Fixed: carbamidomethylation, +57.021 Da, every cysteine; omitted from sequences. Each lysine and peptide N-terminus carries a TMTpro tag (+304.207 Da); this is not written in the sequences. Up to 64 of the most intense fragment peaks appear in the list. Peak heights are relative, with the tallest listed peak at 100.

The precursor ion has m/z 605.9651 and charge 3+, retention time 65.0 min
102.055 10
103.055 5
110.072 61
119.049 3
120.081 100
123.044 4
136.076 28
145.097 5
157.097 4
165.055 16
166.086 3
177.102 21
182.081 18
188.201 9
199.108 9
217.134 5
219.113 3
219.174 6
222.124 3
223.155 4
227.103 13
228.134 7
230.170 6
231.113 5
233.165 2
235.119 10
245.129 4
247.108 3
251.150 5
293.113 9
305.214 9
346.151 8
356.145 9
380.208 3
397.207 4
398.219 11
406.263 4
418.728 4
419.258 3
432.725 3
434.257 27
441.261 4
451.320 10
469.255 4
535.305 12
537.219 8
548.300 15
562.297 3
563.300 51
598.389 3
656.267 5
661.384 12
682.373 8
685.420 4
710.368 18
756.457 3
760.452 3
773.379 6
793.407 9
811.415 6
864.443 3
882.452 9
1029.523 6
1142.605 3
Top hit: EEFTAFLHPEEY (very high, 99%)
Modifications: only the fixed ones
Calculated mass: 1814.8688 Da
Error: +2.6 ppm
Intensity explained: 70%
Backbone bonds with an ion: 9 of 11
Protein match: Calumenin (CALU, O43852)
Position in protein: 174-185
Taxon: Homo sapiens
Observed mass: 1814.873 Da
Identified fragments:
182.08 → y1
537.22 → y4
434.26 → b1
563.30 → b2
710.37 → b3
811.42 → b4
882.45 → b5
1029.52 → b6
1142.61 → b7
293.11 → y2-H2O
656.27 → y5-H2O
793.41 → b4-H2O
864.44 → b5-H2O
406.26 → a1
535.31 → a2
682.37 → a3
199.11 → internal PE-CO
219.11 → internal AF
223.16 → internal LH-CO
227.10 → internal PE
235.12 → internal HP
251.15 → internal LH
356.15 → internal PEE
398.22 → internal FLH
469.26 → internal AFLH
102.06 → imm. E
110.07 → imm. H
120.08 → imm. F
136.08 → imm. Y
305.21 → cleaved tag

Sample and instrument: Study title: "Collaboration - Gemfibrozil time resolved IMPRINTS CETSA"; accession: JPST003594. Species sampled: Homo sapiens. The sample: strain: PC3; fraction: 5. The digest was prepared with trypsin. Instrument: Q Exactive; fragmentation: HCD.